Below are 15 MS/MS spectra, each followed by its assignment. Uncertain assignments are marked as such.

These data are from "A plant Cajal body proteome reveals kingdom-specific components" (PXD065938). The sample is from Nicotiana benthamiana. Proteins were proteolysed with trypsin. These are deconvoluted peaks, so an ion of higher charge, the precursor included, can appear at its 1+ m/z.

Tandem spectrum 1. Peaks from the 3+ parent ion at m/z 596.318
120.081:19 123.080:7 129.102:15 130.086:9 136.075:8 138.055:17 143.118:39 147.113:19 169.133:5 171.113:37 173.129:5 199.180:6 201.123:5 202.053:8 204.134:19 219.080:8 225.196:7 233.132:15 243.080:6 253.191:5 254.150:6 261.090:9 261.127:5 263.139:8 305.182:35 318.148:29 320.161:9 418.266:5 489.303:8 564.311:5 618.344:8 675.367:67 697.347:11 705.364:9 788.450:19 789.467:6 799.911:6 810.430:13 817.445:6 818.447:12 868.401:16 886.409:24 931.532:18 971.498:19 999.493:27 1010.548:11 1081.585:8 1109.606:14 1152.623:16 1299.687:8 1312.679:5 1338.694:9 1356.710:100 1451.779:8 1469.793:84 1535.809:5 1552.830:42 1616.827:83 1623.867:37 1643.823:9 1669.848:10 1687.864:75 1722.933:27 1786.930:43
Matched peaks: -
Shortlist: no confident match

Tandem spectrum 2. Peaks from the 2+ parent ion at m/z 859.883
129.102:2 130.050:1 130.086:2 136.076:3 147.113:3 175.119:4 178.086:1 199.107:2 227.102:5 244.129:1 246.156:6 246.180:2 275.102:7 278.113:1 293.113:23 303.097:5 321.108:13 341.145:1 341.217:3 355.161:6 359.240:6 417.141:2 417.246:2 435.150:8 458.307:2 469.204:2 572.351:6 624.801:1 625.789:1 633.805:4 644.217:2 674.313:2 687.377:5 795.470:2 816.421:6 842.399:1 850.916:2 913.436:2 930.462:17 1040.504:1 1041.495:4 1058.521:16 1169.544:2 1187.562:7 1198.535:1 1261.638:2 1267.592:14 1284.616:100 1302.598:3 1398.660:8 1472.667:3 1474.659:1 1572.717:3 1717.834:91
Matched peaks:
* 130.050 = a1
* 136.076 = immonium Y
* 175.119 = y1
* 199.107 = PE-CO internal
* 227.102 = PE internal
* 246.156 = y2
* 278.113 = YN internal
* 293.113 = a2
* 303.097 = b2-H2O
* 321.108 = b2
* 341.145 = NPE internal
* 355.161 = PEQ internal
* 359.240 = y3
* 417.141 = b3-H2O
* 435.150 = b3
* 458.307 = y4
* 469.204 = NPEQ internal
* 572.351 = y5
* 633.805 = y11-H2O²⁺
* 644.217 = b5-NH3
* 687.377 = y6
* 816.421 = y7
* 913.436 = y8-NH3
* 930.462 = y8
* 1040.504 = y9-H2O
* 1041.495 = y9-NH3
* 1058.521 = y9
* 1169.544 = y10-H2O
* 1187.562 = y10
* 1267.592 = y11-NH3
* 1284.616 = y11
* 1398.660 = y12
Shortlist:
  (ac)-DYNPEQNEDNVLAR (leaning, 80%)

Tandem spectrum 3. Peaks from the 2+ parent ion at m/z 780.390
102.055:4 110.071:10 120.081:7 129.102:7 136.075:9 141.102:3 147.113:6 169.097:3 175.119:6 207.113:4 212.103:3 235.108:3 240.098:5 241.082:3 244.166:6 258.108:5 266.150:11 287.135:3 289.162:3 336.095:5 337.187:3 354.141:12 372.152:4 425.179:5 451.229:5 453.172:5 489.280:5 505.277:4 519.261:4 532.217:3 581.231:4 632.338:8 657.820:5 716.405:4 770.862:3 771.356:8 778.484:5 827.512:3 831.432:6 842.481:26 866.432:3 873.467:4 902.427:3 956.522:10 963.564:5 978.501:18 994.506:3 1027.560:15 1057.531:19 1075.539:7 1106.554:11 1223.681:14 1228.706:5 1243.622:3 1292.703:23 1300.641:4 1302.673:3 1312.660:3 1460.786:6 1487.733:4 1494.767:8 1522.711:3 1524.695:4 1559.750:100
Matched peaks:
* 102.055 = a1
* 129.102 = y1-H2O
* 147.113 = y1
* 240.098 = b2-H2O
* 241.082 = b2-NH3
* 258.108 = b2
* 354.141 = b3-H2O
* 372.152 = b3
* 873.467 = y7
* 1057.531 = y8-H2O
* 1075.539 = y8
* 1302.673 = y10
Shortlist:
  EQNLW(ox)DQLQELK (tentative, 40%)

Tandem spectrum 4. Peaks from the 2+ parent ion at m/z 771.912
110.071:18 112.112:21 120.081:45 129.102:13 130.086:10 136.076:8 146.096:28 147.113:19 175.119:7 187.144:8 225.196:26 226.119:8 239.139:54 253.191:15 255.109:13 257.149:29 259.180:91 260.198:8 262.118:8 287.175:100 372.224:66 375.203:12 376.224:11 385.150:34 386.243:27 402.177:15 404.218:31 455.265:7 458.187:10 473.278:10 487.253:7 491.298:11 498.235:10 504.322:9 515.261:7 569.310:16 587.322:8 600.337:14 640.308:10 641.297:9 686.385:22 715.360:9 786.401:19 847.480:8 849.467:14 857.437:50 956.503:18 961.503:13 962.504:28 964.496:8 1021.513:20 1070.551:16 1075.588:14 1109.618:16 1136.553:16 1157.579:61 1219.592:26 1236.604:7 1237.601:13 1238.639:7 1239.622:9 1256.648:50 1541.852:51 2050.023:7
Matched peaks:
* 112.112 = a1
* 120.081 = immonium F
* 129.102 = y1-H2O
* 130.086 = y1-NH3
* 147.113 = y1
* 226.119 = PQ internal
* 259.180 = a2
* 287.175 = b2
* 372.224 = y3
* 386.243 = b3
* 455.265 = b4-H2O
* 473.278 = b4
* 487.253 = y4
* 569.310 = b5-H2O
* 587.322 = b5
* 600.337 = y5
* 686.385 = b6
* 715.360 = y6
* 786.401 = y7
* 857.437 = y8
* 956.503 = y9
* 1070.551 = y10
* 1157.579 = y11
* 1238.639 = y12-H2O
* 1239.622 = y12-NH3
* 1256.648 = y12
Shortlist:
  (+26)-IFVSNVAADLDPQK (leaning, 70%)

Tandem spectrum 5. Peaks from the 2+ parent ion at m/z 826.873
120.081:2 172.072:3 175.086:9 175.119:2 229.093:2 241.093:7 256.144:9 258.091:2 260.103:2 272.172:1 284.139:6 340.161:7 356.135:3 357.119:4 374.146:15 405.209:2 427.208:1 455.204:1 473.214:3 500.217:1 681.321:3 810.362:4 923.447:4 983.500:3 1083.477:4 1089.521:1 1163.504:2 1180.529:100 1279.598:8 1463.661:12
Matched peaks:
* 120.081 = immonium F
* 172.072 = b2
* 175.119 = y1
* 258.091 = PC(cam) internal
* 260.103 = GW(ox) internal
* 356.135 = b3-H2O
* 357.119 = b3-NH3
* 374.146 = b3
* 405.209 = y3
* 455.204 = b4-H2O
* 473.214 = b4
* 500.217 = PC(cam)LE internal
* 681.321 = y5
* 810.362 = y6
* 923.447 = y7
* 1083.477 = y8
* 1163.504 = y9-NH3
* 1180.529 = y9
* 1279.598 = y10
* 1463.661 = y11-H2O
Shortlist:
  NGW(ox)VPC(cam)LEFETER (fairly confident, 90%)
Calculated monoisotopic mass: 1651.7301 Da

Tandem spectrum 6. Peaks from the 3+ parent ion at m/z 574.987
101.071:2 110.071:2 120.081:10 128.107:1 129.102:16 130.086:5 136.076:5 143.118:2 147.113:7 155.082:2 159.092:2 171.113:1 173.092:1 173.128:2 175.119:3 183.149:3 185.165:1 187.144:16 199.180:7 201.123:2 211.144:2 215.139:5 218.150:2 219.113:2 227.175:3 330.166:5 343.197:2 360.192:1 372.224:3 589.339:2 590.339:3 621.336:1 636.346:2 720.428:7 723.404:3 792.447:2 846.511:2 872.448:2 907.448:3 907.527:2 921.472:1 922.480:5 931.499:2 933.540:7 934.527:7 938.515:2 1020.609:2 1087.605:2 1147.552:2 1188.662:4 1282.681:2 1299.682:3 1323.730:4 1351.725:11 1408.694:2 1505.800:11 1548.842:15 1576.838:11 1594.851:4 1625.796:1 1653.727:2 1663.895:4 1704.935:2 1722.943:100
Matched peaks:
* 101.071 = immonium Q
* 129.102 = y1-H2O
* 130.086 = y1-NH3
* 136.076 = immonium Y
* 147.113 = y1
* 159.092 = immonium W
* 201.123 = y2-NH3
* 218.150 = y2
* 372.224 = y4
* 636.346 = b5
* 792.447 = b6
* 931.499 = y8
* 1087.605 = y9
* 1188.662 = b9
* 1299.682 = y11
* 1323.730 = a10
* 1351.725 = b10
* 1505.800 = b12
* 1548.842 = a13
* 1576.838 = b13
* 1722.943 = prec
Shortlist:
  (+26)-RQIPDRPLWYPGAK (fairly confident, 85%)
Calculated monoisotopic mass: 1721.9366 Da

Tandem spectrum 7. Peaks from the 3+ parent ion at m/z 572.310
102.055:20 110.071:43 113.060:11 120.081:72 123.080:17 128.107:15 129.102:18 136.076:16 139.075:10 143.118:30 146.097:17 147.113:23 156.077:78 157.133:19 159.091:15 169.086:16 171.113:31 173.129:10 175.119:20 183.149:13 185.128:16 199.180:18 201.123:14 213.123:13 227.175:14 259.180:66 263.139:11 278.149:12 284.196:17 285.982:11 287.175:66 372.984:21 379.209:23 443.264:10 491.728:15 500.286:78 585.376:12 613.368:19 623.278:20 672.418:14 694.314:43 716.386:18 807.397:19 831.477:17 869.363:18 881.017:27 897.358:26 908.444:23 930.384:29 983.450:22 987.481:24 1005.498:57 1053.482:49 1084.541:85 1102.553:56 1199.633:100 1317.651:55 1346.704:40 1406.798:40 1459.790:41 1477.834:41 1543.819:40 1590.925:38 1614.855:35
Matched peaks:
* 102.055 = immonium E
* 120.081 = immonium F
* 175.119 = y1
* 259.180 = a2
* 287.175 = b2
* 379.209 = y3
* 443.264 = b4
* 500.286 = b5
* 585.376 = a6
* 613.368 = b6
* 623.278 = y5
* 694.314 = y6
* 807.397 = y7
* 908.444 = y8
* 987.481 = y9-H2O
* 1005.498 = y9
* 1084.541 = y10-H2O
* 1102.553 = y10
Shortlist:
  (+26)-IFVGGLPPTLAEDGFR (fairly confident, 90%)
Calculated monoisotopic mass: 1713.9090 Da

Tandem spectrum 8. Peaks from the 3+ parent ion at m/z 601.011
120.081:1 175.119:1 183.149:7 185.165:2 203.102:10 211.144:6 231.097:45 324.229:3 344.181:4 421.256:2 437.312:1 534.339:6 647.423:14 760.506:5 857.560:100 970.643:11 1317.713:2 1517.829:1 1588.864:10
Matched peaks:
* 175.119 = y1
* 185.165 = a2
* 1317.713 = y12
* 1517.829 = y14
* 1588.864 = y15
Shortlist:
  LVASLPEGGVLLLENVR plus a sodium ion in place of a proton (+21.982 Da), site not determined (tentative, 40%)

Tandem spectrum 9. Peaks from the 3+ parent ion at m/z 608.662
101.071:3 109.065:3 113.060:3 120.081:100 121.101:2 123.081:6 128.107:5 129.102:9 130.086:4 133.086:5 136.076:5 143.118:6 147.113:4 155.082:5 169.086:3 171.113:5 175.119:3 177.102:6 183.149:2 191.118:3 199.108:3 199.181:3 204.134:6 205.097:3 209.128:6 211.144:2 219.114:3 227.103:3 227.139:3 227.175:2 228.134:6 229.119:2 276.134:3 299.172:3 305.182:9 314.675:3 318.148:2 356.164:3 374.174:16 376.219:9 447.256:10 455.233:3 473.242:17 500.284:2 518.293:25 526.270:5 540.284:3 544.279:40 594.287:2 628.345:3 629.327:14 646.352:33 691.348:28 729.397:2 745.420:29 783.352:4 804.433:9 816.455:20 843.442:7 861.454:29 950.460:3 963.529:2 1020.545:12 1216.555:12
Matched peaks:
* 101.071 = immonium Q
* 120.081 = immonium F
* 128.107 = a1
* 129.102 = y1-H2O
* 130.086 = y1-NH3
* 143.118 = VA-CO internal
* 147.113 = y1
* 171.113 = VA internal
* 177.102 = GF-CO internal
* 191.118 = AF-CO internal
* 204.134 = y2
* 205.097 = GF internal
* 209.128 = b2-H2O
* 219.114 = AF internal
* 227.139 = b2
* 228.134 = VQ internal
* 276.134 = GFA internal
* 299.172 = AVQ internal
* 305.182 = y3
* 314.675 = y7-H2O²⁺
* 318.148 = AM(ox)V internal
* 356.164 = b3-H2O
* 374.174 = b3
* 376.219 = y4
* 447.256 = y5
* 455.233 = b4-H2O
* 473.242 = b4
* 500.284 = y6-H2O
* 518.293 = y6
* 526.270 = b5-H2O
* 544.279 = b5
* 628.345 = y7-H2O
* 629.327 = y7-NH3
* 646.352 = y7
* 691.348 = b6
* 745.420 = y8
* 804.433 = b7
* 816.455 = y9
* 843.442 = b8-H2O
* 861.454 = b8
* 963.529 = y10
* 1020.545 = y11
Shortlist:
  (ac)-LAM(ox)VAFLGFAVQAAATGK (fairly confident, 85%)
Calculated monoisotopic mass: 1822.9651 Da

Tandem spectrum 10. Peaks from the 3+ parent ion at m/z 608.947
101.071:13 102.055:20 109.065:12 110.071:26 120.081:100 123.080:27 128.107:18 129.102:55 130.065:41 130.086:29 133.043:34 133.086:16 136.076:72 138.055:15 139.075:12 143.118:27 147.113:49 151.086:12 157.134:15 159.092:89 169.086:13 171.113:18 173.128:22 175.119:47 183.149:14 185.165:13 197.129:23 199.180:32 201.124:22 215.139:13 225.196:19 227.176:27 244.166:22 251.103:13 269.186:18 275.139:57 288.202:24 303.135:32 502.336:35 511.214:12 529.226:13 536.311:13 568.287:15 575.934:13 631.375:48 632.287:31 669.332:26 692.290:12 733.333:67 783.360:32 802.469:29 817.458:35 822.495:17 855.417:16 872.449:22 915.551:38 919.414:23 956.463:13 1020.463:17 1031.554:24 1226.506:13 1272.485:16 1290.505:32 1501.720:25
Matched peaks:
* 101.071 = a1
* 136.076 = immonium Y
* 159.092 = immonium W
* 175.119 = y1
* 511.214 = b5-H2O
* 529.226 = b5
* 632.287 = y4
* 692.290 = b6
* 733.333 = y5
* 919.414 = y6
* 1020.463 = y7
Shortlist:
  QDAVDYLTWTYMYR (leaning, 70%)
  QDAVDYLTWTFM(ox)YR (doubtful, 15%)
Different peptides fit this precursor.

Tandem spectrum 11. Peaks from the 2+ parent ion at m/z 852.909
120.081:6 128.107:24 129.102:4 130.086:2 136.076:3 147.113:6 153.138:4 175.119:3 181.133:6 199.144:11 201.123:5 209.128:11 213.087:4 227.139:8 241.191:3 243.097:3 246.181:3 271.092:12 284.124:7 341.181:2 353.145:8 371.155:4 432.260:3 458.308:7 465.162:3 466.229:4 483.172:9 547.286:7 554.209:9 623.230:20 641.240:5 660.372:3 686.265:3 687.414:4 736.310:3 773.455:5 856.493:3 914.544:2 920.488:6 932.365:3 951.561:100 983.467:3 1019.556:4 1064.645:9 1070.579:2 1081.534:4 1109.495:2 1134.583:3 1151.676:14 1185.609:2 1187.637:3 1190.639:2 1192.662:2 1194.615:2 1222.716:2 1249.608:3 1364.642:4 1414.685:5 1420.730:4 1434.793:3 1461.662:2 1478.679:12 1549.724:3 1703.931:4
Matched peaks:
* 128.107 = a1
* 129.102 = y1-H2O
* 130.086 = y1-NH3
* 147.113 = y1
* 199.144 = a2
* 209.128 = b2-H2O
* 227.139 = b2
* 246.181 = y2
* 341.181 = b3
* 432.260 = y3
* 547.286 = y4
* 554.209 = b5-NH3
* 660.372 = y5
* 686.265 = b6
* 773.455 = y6
* 856.493 = y7-CH4SO
* 920.488 = y7
* 932.365 = b8
* 1019.556 = y8
* 1070.579 = y9-CH4SO
* 1134.583 = y9
* 1185.609 = y10-CH4SO
* 1249.608 = y10
* 1364.642 = y11
* 1414.685 = y12-CH4SO
* 1461.662 = y12-NH3
* 1478.679 = y12
* 1549.724 = y13
Shortlist:
  (ac)-LANDDDVM(ox)LLDWVK (leaning, 80%)

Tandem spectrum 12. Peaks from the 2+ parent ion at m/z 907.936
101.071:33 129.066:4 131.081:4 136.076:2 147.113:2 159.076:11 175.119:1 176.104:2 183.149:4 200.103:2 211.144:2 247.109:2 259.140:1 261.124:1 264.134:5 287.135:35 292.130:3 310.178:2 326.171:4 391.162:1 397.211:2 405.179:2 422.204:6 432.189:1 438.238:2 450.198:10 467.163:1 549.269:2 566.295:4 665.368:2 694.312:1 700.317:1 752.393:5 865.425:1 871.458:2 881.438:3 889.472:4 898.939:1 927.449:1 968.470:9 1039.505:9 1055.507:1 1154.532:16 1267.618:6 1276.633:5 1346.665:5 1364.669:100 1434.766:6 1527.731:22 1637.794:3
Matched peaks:
* 101.071 = immonium Q
* 131.081 = a2
* 136.076 = immonium Y
* 147.113 = y1
* 159.076 = b2
* 183.149 = PI-CO internal
* 200.103 = AQ internal
* 211.144 = PI internal
* 259.140 = a3
* 261.124 = YP internal
* 264.134 = QY-CO internal
* 287.135 = b3
* 292.130 = QY internal
* 310.178 = y2
* 326.171 = PIN(deam) internal
* 397.211 = PIN(deam)A internal
* 422.204 = a4
* 432.189 = b4-H2O
* 438.238 = y3
* 450.198 = b4
* 549.269 = y4-NH3
* 566.295 = y4
* 665.368 = y5
* 752.393 = y6
* 881.438 = y7
* 968.470 = y8
* 1039.505 = y9
* 1154.532 = y10
* 1267.618 = y11
* 1346.665 = y12-H2O
* 1364.669 = y12
* 1527.731 = y13
* 1637.794 = y14-H2O
Shortlist:
  SAQYPIN(deam)ASESVQQYK via the M+1 peak (fairly confident, 90%)
Calculated monoisotopic mass: 1812.8530 Da

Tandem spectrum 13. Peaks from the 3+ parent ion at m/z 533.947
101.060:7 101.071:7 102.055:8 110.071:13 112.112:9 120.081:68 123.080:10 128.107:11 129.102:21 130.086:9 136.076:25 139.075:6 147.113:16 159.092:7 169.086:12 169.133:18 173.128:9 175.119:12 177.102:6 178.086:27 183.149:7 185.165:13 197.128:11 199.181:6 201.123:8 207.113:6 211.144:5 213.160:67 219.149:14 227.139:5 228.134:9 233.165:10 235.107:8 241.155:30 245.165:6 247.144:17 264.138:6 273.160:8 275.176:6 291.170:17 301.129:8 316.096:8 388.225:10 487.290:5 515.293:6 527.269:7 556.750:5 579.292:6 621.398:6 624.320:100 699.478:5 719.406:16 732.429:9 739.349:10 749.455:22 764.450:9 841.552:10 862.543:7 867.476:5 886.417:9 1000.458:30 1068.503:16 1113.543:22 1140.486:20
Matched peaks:
* 110.071 = immonium H
* 120.081 = immonium F
* 175.119 = y1
* 213.160 = a2
* 219.149 = FV-CO internal
* 228.134 = IN internal
* 241.155 = b2
* 247.144 = FV internal
* 264.138 = y4²⁺
* 388.225 = b3
* 487.290 = b4
* 527.269 = y4
* 624.320 = y5
* 739.349 = y6
* 886.417 = y7
* 1000.458 = y8
* 1113.543 = y9
Shortlist:
  (+26)-TLFVINFDPHNTR (leaning, 75%)

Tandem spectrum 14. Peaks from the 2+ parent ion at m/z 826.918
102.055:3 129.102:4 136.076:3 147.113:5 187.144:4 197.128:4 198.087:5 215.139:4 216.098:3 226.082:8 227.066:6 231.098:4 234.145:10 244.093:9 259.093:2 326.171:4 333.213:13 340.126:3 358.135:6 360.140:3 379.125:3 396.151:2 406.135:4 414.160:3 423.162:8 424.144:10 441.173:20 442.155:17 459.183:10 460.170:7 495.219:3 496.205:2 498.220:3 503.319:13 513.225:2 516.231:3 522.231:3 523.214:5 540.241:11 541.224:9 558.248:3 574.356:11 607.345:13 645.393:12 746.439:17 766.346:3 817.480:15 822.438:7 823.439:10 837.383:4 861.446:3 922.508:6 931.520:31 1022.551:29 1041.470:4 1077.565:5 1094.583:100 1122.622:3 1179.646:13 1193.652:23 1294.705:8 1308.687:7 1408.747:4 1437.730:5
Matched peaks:
* 129.102 = y1-H2O
* 136.076 = immonium Y
* 147.113 = y1
* 198.087 = NT-H2O internal
* 216.098 = NT internal
* 234.145 = y2
* 333.213 = y3
* 503.319 = y5
* 574.356 = y6
* 645.393 = y7
* 746.439 = y8
* 817.480 = y9
* 931.520 = y10
* 1077.565 = y11-NH3
* 1094.583 = y11
* 1193.652 = y12
* 1294.705 = y13
* 1408.747 = y14
Shortlist:
  (carb)-SNNTVYNATAAGIVSK (fairly confident, 85%)
Calculated monoisotopic mass: 1651.8166 Da

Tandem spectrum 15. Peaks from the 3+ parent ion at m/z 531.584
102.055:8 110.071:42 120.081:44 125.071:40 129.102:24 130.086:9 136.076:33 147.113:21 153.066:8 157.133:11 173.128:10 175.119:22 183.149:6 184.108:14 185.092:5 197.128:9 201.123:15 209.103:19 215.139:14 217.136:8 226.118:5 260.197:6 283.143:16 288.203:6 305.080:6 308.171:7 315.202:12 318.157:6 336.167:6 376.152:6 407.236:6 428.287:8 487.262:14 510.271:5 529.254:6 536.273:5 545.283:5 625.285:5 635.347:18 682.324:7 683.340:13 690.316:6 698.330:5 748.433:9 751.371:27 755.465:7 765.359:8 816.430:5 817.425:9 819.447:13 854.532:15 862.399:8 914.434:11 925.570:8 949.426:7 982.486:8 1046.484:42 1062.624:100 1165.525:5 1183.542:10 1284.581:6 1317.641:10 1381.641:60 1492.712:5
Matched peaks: -
Shortlist: not identified